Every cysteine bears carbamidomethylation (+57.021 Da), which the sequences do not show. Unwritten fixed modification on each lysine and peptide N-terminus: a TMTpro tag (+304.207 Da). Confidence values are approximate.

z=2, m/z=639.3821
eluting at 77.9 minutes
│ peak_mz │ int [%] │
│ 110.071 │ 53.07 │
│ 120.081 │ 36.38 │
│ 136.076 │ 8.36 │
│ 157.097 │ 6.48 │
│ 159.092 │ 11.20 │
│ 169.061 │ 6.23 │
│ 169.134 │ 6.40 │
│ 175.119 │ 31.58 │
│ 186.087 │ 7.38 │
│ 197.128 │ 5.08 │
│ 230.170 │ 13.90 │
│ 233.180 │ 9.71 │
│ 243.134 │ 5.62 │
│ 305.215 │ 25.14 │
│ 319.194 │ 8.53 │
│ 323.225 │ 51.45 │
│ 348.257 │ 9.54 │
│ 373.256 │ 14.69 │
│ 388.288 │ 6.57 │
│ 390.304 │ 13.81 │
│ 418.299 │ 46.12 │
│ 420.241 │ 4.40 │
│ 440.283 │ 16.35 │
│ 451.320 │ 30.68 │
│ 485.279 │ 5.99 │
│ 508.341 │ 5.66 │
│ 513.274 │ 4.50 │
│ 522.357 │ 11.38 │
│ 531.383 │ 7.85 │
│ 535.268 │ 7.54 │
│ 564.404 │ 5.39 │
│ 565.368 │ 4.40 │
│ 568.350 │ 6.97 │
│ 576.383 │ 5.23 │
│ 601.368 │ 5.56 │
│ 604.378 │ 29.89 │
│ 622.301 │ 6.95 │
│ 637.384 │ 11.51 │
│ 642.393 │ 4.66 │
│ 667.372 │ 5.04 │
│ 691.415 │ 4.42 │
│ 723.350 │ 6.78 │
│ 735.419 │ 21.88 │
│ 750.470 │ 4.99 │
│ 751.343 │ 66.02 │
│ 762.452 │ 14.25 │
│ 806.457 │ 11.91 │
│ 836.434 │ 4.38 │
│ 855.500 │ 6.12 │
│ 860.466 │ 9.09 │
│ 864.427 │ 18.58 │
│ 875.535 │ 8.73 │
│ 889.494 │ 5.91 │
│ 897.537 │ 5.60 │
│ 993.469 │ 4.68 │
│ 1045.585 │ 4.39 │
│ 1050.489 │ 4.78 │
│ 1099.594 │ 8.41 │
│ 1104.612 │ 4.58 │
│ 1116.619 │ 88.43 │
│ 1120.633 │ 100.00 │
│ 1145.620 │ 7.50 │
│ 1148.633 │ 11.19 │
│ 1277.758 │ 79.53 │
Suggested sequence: ILCALVER (confidence 0.90)
Monoisotopic mass: 1276.7498 Da; Protein: Transmembrane protein 168 (Tmem168, Q5PQM0); Protein positions: 135-142; Protein's organism: Rattus norvegicus; Residues the ladder does not order: V6-E7
Fragment annotation: 175.119 [y1], 860.466 [y7], 418.299 [b1], 531.383 [b2], 691.415 [b3], 762.452 [b4], 875.535 [b5], 390.304 [a1], 1277.758 [parent], 305.215 [intact tag]

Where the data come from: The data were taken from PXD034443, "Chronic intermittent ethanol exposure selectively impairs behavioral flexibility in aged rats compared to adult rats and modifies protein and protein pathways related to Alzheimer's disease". The sample was obtained from Rattus norvegicus. Conditions of this sample: material: hippocampus; time: aged (70 weeks old at start); tmt mix: ethanol gavage and water gavage rats; fraction: 16. Protein digestion was performed with trypsin. The spectra were recorded on Q Exactive HF.